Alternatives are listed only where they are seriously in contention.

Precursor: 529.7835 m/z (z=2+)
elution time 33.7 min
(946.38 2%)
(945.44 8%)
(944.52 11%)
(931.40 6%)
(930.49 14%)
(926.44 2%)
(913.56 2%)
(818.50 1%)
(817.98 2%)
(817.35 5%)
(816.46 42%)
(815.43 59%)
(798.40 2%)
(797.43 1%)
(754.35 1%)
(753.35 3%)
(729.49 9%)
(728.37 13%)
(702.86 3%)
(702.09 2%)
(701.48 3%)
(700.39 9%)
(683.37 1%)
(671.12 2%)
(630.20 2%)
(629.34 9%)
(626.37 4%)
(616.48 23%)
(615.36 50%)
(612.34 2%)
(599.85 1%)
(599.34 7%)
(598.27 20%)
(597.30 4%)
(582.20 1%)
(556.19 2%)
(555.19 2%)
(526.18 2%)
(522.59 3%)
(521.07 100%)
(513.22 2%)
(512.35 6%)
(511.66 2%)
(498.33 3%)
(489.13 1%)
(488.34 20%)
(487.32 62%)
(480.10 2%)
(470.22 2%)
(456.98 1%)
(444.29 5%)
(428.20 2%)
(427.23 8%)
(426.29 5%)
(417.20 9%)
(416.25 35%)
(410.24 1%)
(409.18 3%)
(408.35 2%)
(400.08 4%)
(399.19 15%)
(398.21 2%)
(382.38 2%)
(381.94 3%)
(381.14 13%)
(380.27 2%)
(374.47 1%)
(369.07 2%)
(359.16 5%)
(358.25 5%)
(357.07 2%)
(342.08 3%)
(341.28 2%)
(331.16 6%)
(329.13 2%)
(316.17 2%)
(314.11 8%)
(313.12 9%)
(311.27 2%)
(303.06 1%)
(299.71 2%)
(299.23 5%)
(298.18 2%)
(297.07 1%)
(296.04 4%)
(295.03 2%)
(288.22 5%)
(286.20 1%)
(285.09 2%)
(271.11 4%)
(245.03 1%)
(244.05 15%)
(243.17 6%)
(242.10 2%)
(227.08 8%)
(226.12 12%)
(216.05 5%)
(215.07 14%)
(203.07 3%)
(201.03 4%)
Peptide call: QDSLQAGALR, probability 0.99
Monoisotopic mass: 1057.5516 Da
Precursor error: +0.8 ppm
Backbone bonds with an ion: 8 of 9
Specificity: one end was not made by the enzyme
Order not shown by the fragments: L9-R10
Fragment annotation:
226.12: b2-H2O
244.05: b2
288.22: y2
313.12: b3-H2O
331.16: b3
341.28: y3-H2O
398.21: y4-H2O
399.19: y4-NH3 or y8-H2O++
416.25: y4
417.20: y4 13C
426.29: b4-H2O
427.23: b4-NH3
428.20: b4-NH3 13C
444.29: b4
470.22: y5-NH3
487.32: y5
488.34: y5 13C
521.07: precursor-H2O++
597.30: y6-H2O
598.27: y6-NH3
599.34: y6-NH3 13C
615.36: y6
616.48: y6 13C
700.39: b7
701.48: b7 13C
728.37: y7
753.35: b8-H2O
815.43: y8
930.49: y9
931.40: y9 13C

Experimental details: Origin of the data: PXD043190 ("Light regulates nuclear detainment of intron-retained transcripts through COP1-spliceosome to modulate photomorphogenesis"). Source species: Arabidopsis thaliana. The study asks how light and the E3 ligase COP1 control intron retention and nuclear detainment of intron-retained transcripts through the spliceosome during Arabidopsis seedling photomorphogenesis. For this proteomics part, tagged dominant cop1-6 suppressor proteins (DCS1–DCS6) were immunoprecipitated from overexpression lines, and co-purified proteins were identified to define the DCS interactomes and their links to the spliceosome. Experimental condition: genotype: DCS5 overexpression (YFP tag); treatment: immunoprecipitation bait DCS5 (YFP tag). Protein cleavage by trypsin. Instrument used: Orbitrap Fusion. Fragmentation used: HCD. Low-resolution MS/MS; allow 0.5 m/z on fragment masses.